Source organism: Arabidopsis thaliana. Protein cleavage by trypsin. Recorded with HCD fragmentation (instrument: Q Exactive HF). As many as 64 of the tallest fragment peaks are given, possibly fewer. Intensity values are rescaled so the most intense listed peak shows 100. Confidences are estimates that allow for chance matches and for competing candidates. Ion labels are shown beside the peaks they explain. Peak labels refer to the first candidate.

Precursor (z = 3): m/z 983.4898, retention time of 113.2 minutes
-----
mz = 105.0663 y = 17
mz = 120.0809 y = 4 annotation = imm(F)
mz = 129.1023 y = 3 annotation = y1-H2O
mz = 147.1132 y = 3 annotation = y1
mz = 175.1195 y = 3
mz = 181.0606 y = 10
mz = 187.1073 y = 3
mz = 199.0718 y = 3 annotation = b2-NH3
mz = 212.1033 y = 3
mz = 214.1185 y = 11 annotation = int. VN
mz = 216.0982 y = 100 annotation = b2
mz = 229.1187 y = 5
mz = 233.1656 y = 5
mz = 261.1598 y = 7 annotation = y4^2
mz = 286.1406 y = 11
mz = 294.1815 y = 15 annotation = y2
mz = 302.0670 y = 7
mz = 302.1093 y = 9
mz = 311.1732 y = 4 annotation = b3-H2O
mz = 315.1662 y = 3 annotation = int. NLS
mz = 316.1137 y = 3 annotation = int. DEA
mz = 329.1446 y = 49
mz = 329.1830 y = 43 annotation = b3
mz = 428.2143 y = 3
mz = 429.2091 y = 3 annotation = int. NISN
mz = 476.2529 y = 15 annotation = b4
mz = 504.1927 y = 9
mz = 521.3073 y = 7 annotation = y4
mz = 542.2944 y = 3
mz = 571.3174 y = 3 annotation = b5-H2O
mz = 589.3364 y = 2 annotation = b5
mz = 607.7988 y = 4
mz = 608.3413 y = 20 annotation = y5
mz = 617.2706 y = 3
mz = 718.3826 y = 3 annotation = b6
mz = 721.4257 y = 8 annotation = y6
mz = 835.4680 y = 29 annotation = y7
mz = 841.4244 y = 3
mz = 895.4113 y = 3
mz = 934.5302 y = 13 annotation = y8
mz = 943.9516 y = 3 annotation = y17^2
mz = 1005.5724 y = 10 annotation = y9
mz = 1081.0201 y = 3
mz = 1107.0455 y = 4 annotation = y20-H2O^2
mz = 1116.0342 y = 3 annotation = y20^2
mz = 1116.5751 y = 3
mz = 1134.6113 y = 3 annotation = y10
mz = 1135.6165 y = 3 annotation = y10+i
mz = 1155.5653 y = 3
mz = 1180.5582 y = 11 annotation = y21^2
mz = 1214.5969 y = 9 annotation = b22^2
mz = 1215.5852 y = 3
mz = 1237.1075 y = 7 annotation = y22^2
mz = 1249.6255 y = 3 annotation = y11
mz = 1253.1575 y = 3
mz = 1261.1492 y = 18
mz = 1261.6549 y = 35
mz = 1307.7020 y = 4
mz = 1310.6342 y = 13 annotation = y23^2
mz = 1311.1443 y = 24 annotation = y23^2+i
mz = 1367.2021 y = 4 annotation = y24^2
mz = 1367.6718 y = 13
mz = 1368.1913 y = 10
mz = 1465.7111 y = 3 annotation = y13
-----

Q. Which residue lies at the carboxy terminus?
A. K, that is, lysine.

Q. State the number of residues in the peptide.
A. The peptide is 26 residues long.

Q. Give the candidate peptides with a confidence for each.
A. SQIFIEALC[Carbamidomethyl]HGNLSEDEAVNISNIFK
Probability correct: 99%

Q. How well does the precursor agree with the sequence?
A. A theoretical m/z of 983.4868 puts the error at +3.0 ppm.

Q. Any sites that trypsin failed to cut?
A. There are none.